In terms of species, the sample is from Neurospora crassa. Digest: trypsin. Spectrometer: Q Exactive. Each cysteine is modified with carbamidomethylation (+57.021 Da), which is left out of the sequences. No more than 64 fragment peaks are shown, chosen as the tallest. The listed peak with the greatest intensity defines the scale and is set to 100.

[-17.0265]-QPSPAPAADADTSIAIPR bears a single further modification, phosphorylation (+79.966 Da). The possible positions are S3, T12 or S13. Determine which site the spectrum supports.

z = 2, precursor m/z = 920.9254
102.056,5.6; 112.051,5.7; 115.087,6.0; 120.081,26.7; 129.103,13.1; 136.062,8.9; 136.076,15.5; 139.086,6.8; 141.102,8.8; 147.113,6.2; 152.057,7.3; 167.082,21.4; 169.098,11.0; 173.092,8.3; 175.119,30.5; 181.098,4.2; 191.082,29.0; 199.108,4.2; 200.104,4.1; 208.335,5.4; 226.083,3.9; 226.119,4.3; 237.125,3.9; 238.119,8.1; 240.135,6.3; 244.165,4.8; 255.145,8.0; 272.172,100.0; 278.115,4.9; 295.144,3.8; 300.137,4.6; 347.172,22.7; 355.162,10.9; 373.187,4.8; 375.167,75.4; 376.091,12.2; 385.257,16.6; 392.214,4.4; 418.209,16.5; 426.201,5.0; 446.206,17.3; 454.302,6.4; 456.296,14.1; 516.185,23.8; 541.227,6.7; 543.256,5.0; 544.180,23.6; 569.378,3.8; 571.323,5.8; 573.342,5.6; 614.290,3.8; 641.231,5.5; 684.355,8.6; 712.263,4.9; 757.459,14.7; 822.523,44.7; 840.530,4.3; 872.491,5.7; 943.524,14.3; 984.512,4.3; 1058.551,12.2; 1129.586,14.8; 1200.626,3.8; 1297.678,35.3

The modification must be on S3, not on T12, to fit b5 at 544.180, y11 at 1129.586 and y13 at 1297.678. b5 at 544.180, y11 at 1129.586 and y13 at 1297.678: consistent with S3, not with S13. The modified site is S3, giving [-17.0265]-QPS[+79.9663]PAPAADADTSIAIPR.

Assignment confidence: very strong, 99%
Fragment assignments: 175.119 = y1; 272.172 = y2; 385.257 = y3; 456.296 = y4; 569.378 = y5; 757.459 = y7; 872.491 = y8; 943.524 = y9; 1058.551 = y10; 1129.586 = y11; 1200.626 = y12; 1297.678 = y13; 376.091 = b3; 544.180 = b5; 641.231 = b6; 255.145 = y2-NH3; 191.082 = b2-H2O; 278.115 = b3-H3PO4; 375.167 = b4-H3PO4; 446.206 = b5-H3PO4; 543.256 = b6-H3PO4; 614.290 = b7-H3PO4; 181.098 = a2; 516.185 = a5; 141.102 = PA-CO internal; 169.098 = PA internal; 240.135 = APA internal; 355.162 = PAAD internal; 426.201 = PAADA internal; 541.227 = PAADAD internal